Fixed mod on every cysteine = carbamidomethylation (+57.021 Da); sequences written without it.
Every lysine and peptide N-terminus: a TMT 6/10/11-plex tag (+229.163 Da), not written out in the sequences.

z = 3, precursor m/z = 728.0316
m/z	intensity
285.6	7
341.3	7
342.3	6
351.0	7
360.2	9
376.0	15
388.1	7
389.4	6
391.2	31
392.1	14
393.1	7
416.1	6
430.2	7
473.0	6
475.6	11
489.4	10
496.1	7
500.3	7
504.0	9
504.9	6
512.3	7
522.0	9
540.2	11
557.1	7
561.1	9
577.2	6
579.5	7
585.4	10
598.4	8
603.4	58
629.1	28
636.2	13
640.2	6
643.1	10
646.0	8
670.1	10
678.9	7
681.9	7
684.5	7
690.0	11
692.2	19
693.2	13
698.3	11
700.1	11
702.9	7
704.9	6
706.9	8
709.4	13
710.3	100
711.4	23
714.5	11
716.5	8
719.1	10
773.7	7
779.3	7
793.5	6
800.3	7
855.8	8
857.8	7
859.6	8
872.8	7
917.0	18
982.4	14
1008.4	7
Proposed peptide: AASIDLLEDVFSNLDMEA - 0.60
Precursor neutral mass: 2181.073 Da
Interpreted peaks: 522.0 -> b8²⁺, 579.5 -> b9²⁺, 629.1 -> b10²⁺, 692.2 -> y6, 779.3 -> y7, 859.6 -> b14²⁺, 917.0 -> b15²⁺, 982.4 -> b16²⁺

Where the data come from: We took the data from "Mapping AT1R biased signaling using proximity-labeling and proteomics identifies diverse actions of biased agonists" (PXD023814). Sample source (organism): Homo sapiens. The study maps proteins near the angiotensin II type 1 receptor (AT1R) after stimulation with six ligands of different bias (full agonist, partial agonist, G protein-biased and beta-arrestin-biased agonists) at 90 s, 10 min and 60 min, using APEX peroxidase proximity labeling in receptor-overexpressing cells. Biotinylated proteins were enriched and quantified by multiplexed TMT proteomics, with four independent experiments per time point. Sample details: material: cells (streptavidin-enriched proximity-labeled proteins); genotype: doxycycline-inducible AT1R-APEX overexpression; extract: biotin-streptavidin enrichment; method: TMT multiplexed labeling, Orbitrap. The enzyme used for digestion was trypsin. Fragmentation used: CID. Low-resolution MS/MS; allow 0.5 m/z on fragment masses.